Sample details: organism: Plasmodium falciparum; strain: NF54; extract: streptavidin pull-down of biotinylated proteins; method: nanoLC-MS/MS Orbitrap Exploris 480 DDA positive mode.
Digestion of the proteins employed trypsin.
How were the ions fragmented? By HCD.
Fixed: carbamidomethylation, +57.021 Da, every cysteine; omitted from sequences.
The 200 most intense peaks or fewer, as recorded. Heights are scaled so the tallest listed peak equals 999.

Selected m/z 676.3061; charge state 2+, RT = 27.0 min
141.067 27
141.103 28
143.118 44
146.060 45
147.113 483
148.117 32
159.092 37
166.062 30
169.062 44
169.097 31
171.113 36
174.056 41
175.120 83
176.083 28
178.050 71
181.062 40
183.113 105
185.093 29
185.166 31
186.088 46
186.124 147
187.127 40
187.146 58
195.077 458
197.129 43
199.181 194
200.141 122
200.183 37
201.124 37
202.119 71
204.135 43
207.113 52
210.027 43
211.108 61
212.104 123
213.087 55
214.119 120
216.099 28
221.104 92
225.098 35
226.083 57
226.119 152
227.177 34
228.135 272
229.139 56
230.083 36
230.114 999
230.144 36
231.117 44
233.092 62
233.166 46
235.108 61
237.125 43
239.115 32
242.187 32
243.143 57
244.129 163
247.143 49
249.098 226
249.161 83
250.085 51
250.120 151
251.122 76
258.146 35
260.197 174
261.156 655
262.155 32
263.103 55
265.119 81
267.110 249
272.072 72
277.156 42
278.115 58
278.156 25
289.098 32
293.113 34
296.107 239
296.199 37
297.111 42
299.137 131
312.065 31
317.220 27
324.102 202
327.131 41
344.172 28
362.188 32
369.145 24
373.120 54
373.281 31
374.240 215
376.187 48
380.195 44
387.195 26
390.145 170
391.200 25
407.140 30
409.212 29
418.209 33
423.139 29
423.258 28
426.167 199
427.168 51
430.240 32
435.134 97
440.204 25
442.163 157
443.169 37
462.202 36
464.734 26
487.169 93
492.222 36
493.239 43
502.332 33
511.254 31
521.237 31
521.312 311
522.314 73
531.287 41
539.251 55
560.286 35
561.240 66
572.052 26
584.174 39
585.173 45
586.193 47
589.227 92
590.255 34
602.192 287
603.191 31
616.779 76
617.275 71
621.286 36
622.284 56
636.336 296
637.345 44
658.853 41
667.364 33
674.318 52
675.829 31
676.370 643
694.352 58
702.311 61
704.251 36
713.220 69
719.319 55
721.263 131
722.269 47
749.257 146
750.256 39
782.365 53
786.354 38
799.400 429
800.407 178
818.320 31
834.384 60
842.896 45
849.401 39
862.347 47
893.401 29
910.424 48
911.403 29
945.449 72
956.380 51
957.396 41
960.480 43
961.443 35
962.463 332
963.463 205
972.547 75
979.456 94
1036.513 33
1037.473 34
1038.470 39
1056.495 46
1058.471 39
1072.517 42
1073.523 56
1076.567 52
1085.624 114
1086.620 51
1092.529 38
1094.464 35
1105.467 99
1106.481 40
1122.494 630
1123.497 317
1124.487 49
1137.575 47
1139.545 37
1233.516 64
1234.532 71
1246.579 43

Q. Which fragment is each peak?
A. y1 +K = 147.113 | y2 +N = 261.156 | y3 +I = 374.240 | y4 +F = 521.312 | y5 +D = 636.336 | y6 +Y = 799.400 | y7 +Y = 962.463 | y8 +C = 1122.494 | b2 +TQ = 230.114 | b3 +C = 390.145 | y2-17 = 244.129 | y6-18^2 = 391.200 | y8-17 = 1105.467 | y9-18^2 = 616.779 | b2-18 = 212.104 | b2-17 = 213.087 | b3-17 = 373.120 | a2 = 202.119 | IN-28 internal = 200.141 | IN internal = 228.135 | DF-28 internal = 235.108 | DF internal = 263.103 | QC internal = 289.098 | CY-28 internal = 296.107 | CY internal = 324.102 | DFI internal = 376.187 | YDF internal = 426.167 | YYD internal = 442.163 | CYY internal = 487.169 | YDFI internal = 539.251 | YYDF internal = 589.227 | CYYD internal = 602.192 | y1 iso1 = 148.117 | IN internal iso1 = 229.139 | b2 iso1 = 231.117 | CY-28 internal iso1 = 297.111 | YDF internal iso1 = 427.168 | YYD internal iso1 = 443.169 | y4 iso1 = 522.314 | CYYD internal iso1 = 603.191 | y9-18^2 iso1 = 617.275 | y6 iso1 = 800.407 | y7 iso1 = 963.463 | y8 iso1 = 1123.497

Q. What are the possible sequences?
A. TQCYYDFINK
Confidence: almost certain, 99%

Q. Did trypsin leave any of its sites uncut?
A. None were missed.

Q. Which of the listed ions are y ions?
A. y1, y2, y3, y4, y5, y6, y7 and y8.

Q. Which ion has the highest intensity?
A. The signal at m/z 230.114 is annotated b2: the first 2 residues (TQ), charge 1+.